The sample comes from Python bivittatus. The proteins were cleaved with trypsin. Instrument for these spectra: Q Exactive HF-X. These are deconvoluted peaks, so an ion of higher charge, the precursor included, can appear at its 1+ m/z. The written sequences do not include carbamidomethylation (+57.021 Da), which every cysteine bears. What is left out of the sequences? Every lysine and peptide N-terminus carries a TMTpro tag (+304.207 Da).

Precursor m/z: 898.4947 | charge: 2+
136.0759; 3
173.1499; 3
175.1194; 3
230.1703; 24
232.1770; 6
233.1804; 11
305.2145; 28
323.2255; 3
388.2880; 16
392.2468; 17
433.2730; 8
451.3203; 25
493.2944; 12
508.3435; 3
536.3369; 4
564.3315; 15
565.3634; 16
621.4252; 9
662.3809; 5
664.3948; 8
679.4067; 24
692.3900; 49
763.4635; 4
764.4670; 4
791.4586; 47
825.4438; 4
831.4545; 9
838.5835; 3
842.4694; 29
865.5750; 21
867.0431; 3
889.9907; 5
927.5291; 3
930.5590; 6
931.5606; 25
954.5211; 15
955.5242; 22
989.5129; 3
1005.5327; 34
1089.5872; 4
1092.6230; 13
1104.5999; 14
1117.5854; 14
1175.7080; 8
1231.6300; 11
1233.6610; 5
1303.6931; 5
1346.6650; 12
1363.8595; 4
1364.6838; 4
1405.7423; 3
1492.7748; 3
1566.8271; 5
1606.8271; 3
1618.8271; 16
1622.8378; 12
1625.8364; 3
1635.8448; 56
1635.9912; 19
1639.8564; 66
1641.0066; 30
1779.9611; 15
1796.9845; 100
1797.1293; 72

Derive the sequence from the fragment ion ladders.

Precursor m/z 898.4947 at 2+ works out to 1794.975 Da neutral mass.

From a start of water plus a proton (19.018), the y ions read from the C-terminal end:
y1 451.3203: +432.3025 = K(+304.21)
y2 565.3634: +114.0431 = N
y3 679.4067: +114.0433 = N
y4 842.4694: +163.0627 = Y
y5 1005.5327: +163.0633 = Y
y6 1104.5999: +99.0672 = V
y8 1303.6931: +199.0932 = a gap that could be A + Q
Remaining mass between the last y ion and MH+: 492.29 = a gap that could be G + M, or S + T, after taking off the terminal +304.21

b ions read from the N-terminal end; the starting point is a proton (1.007):
b1 392.2468: +391.2395 = S with the terminal +304.21
b2 493.2944: +101.0476 = T
b3 564.3315: +71.0371 = A
b4 692.3900: +128.0585 = Q
b5 791.4586: +99.0686 = V
b6 954.5211: +163.0625 = Y
b7 1117.5854: +163.0643 = Y
b8 1231.6300: +114.0446 = N
From the end of the b ladder to the whole peptide (MH+, less water): 546.34 = a gap that could be K(+304.21) + N

Matched to STAQVYYNNK, 1794.976 Da calc.

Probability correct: 0.99
Peak assignments:
ion	m/z
imm(Y)	136.0759
intact tag	305.2145
b1+	392.2468
y1+	451.3203
b2+	493.2944
a3+	536.3369
b3+	564.3315
y2+	565.3634
y3-NH3+	662.3809
a4+	664.3948
y3+	679.4067
b4+	692.3900
a5+	763.4635
b5+	791.4586
y4-NH3+	825.4438
y4+	842.4694
precursor-NH3++	889.9907
b6+	954.5211
y5+	1005.5327
a7+	1089.5872
y6+	1104.5999
b7+	1117.5854
b8+	1231.6300
y8+	1303.6931